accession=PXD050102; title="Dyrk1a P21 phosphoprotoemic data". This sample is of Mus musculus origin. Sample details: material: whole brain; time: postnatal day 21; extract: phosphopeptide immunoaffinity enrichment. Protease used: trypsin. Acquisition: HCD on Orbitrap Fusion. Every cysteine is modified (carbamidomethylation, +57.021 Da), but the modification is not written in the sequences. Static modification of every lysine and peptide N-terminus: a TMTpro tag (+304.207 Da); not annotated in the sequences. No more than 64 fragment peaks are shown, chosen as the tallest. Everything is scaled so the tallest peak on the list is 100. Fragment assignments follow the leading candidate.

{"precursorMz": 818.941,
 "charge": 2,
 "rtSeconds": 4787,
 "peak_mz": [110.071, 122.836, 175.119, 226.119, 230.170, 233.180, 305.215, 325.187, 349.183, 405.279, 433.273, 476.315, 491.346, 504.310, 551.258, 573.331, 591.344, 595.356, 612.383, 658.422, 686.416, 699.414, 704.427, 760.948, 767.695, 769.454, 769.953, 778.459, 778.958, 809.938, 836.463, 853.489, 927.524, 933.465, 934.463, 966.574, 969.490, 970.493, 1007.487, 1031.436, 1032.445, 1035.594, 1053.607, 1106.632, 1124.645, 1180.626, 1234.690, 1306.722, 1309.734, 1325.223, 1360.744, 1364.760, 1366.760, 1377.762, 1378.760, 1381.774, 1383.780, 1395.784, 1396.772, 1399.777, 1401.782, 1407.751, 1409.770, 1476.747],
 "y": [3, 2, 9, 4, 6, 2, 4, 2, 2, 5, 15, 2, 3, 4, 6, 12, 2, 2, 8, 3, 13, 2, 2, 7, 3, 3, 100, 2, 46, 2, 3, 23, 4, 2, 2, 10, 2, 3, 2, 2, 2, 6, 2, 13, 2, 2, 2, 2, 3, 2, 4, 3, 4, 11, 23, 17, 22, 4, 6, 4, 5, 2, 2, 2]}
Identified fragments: 175.119 [y1] | 612.383 [y5] | 699.414 [y6] | 853.489 [y8] | 966.574 [y9] | 433.273 [b1] | 504.310 [b2] | 595.356 [y5-NH3] | 836.463 [y8-NH3] | 1035.594 [y10-H3PO4] | 1106.632 [y11-H3PO4] | 573.331 [b3-H3PO4] | 686.416 [b4-H3PO4] | 927.524 [b7-H3PO4] | 1007.487 [b7-H2O] | 405.279 [a1] | 476.315 [a2] | 769.953 [precursor-H3PO4²⁺] | 809.938 [precursor-H2O²⁺] | 226.119 [internal PQ] | 325.187 [internal PQV] | 305.215 [cleaved tag]
Possible sequences:
1) QAS[+79.9663]LPGSPQVLR (99%)
Modified residues: phosphorylation on S3
Chemical formula: C62[13C]7H119N18[15N]2O23P
Explained intensity: 52%
Bonds covered: 7 of 11